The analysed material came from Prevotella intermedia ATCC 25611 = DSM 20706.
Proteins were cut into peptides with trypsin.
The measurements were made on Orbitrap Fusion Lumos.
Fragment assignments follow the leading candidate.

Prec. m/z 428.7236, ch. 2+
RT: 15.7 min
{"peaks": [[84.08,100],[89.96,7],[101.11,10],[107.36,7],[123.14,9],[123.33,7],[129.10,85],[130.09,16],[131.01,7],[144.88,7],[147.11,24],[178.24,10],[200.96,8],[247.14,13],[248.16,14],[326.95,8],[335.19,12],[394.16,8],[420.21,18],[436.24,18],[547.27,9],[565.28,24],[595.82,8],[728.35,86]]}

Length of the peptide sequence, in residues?
7 residues.

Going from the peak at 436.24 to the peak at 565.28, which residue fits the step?
Measured gap 129.04 versus residue mass 129.04: a match to glutamate (E).

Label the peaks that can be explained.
{"84.08": "imm(K-NH3)", "101.11": "a1", "129.10": "y1-H2O", "130.09": "y1-NH3", "147.11": "y1", "248.16": "y2", "335.19": "y3", "394.16": "int. YET", "420.21": "precursor-NH3++", "436.24": "y4", "547.27": "y5-H2O", "565.28": "y5", "728.35": "y6"}

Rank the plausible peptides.
- KYETSTK - near certain, 99%

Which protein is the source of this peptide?
Outer membrane protein beta-barrel domain-containing protein (CTM46_00655, A0A2D3LHT2), residues 474 to 480 (other genes whose proteins hold it: 2).

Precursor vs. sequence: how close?
The deviation from the calculated m/z of 428.7242 is -1.3 ppm.

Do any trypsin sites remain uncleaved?
The number of missed sites is 1: after K1.

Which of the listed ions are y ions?
y1, y2, y3, y4, y5 and y6.